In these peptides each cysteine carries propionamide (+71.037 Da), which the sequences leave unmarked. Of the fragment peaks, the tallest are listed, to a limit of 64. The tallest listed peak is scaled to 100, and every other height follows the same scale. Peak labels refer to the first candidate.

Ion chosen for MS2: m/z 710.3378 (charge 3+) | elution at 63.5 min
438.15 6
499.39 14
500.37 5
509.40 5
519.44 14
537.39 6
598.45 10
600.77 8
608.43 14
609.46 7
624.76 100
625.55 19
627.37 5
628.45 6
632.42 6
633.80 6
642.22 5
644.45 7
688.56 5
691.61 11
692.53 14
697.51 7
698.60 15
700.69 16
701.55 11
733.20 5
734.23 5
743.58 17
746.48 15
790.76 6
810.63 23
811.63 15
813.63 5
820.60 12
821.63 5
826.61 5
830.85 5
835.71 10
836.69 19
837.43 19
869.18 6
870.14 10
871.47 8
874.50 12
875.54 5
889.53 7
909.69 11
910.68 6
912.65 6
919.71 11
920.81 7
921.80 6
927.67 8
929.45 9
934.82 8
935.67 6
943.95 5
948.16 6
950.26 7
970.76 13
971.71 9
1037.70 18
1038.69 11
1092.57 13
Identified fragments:
1037.70 → y8
743.58 → y12^2
746.48 → y6
692.53 → b12^2
519.44 → y8^2
1092.57 → b10
874.50 → y7
1038.69 → y8 iso1
929.45 → b9
927.67 → b16^2
600.77 → y9^2
644.45 → b6
628.45 → b11^2
632.42 → y5
875.54 → y7 iso1
813.63 → b14^2
627.37 → b6-NH3
Likeliest peptide: SSLENLGDLYYQNQDIEK - very likely
Mods: none
Elemental formula: C92H141N23O35
Calculated monoisotopic mass: 2127.9960 Da
Share of listed intensity explained: 25%
Cleavages seen: 8 of 17
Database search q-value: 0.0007
Source protein: Multiprotein-complex assembly TPR repeat-containing protein (CD630_21230, Q185R2)
Protein positions: 339-356
Observed mass: 2127.992 Da
Residues whose order the peaks leave open: S1-L6, G7-L9, D15-I16, E17-K18

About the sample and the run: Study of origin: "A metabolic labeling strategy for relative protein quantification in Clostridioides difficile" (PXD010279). The sample derives from Clostridioides difficile 630. Conditions of this sample: strain: 630Δerm; material: cells; extract: cytosolic protein fraction; medium: brain heart infusion (BHI) complex medium; time: late exponential phase; internal standard: 15N-labelled cells grown on 15N-CDCM. The proteins were cleaved with trypsin. The fragmentation method was CID, and the measurements were made on LTQ Orbitrap Velos. Fragment tolerance: 0.5 m/z.